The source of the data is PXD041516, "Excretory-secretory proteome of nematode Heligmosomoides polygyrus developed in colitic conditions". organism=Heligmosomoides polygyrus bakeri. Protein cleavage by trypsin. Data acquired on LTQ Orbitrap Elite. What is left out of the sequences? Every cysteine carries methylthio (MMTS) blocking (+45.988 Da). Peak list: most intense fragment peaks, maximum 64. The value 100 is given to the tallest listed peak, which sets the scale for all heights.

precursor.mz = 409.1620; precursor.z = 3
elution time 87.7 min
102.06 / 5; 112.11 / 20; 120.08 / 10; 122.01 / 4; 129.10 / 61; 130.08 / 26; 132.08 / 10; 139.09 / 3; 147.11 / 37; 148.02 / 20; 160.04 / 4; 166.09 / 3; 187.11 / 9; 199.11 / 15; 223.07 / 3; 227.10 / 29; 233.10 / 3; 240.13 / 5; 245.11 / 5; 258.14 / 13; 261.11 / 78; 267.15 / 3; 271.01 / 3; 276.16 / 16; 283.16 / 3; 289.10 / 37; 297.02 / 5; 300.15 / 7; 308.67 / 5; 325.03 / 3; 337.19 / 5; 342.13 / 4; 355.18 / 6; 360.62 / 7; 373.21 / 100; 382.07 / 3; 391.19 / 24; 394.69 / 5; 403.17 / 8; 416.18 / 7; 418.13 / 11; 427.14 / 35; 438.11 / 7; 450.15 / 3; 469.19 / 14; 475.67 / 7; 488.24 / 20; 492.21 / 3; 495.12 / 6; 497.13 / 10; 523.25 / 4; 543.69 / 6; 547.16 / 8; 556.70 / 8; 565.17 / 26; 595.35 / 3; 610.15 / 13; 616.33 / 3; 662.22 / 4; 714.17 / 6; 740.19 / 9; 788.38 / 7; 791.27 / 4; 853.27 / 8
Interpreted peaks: 276.16 [y2 +EK], 373.21 [y3 +P], 187.11 [y3 2+], 488.24 [y4 +D], 616.33 [y5 +K], 308.67 [y5 2+], 788.38 [y7 +GD], 394.69 [y7 2+], 469.19 [y8 2+ +C], 543.69 [y9 2+ +C], 289.10 [b2 +[Delta:H(2)C(2)]-LC], 495.12 [b4 +CG], 610.15 [b5 +D], 853.27 [b7 +KD], 427.14 [b7 2+], 475.67 [b8 2+ +P], 129.10 [y1-H2O], 130.08 [y1-NH3], 258.14 [y2-H2O], 300.15 [y5-NH3 2+], 360.62 [b6-H2O 2+], 418.13 [b7-H2O 2+], 112.11 [a1], 261.11 [a2], 199.11 [int PE-CO], 227.10 [int PE], 342.13 [int DPE], 416.18 [int GDKD], 450.15 [int CGDK]
Putative IDs:
- [Delta:H(2)C(2)]-LCCGDKDPEK (0.90)
Modified residues: an acetaldehyde adduct on the N-terminus; Cleavages seen: 8 of 9; Observed mass: 1224.464 Da; Order taken from the database: E9-K10